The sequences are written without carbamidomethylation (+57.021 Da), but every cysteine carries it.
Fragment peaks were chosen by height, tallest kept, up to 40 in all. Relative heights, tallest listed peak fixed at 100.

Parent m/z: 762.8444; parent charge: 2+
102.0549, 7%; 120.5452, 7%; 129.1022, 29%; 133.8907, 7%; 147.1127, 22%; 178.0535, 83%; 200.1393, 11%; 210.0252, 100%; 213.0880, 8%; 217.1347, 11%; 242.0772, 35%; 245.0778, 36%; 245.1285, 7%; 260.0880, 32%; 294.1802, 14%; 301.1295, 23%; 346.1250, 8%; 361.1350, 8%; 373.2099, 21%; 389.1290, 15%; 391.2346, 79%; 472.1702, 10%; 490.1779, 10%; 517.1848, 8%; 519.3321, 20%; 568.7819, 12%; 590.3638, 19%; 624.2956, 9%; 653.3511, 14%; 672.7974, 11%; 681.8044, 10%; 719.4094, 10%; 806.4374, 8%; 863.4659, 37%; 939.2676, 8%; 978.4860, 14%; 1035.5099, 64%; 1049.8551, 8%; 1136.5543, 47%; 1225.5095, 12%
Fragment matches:
* 147.1127 = y1 +K
* 294.1802 = y2 +F
* 391.2346 = y3 +P
* 519.3321 = y4 +K
* 590.3638 = y5 +A
* 719.4094 = y6 +E
* 806.4374 = y7 +S
* 863.4659 = y8 +G
* 978.4860 = y9 +D
* 1035.5099 = y10 +G
* 1136.5543 = y11 +T
* 568.7819 = y11(2+)
* 260.0880 = b3 +GSD
* 389.1290 = b4 +E
* 490.1779 = b5 +T
* 129.1022 = y1-H2O
* 624.2956 = y12-H2O(2+)
* 681.8044 = y13-H2O(2+)
* 242.0772 = b3-H2O
* 472.1702 = b5-H2O
* 361.1350 = a4
* 200.1393 = int(AK)
* 217.1347 = int(PF-CO)
* 245.0778 = int(DE)
* 245.1285 = int(PF)
* 346.1250 = int(DET)
* 102.0549 = imm E
Putative peptide: GSDETGDGSEAKPFK [0.99]
PTMs: none
Elemental formula: C63H97N17O27
Theoretical neutral mass: 1523.6740 Da
Mass error: +0.2 ppm
Matched intensity: 65%
Bonds covered: 12 of 14
Measured neutral mass: 1523.674 Da

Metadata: The proteins underwent trypsin digestion. Fragment spectra were generated by HCD and measured on Q Exactive.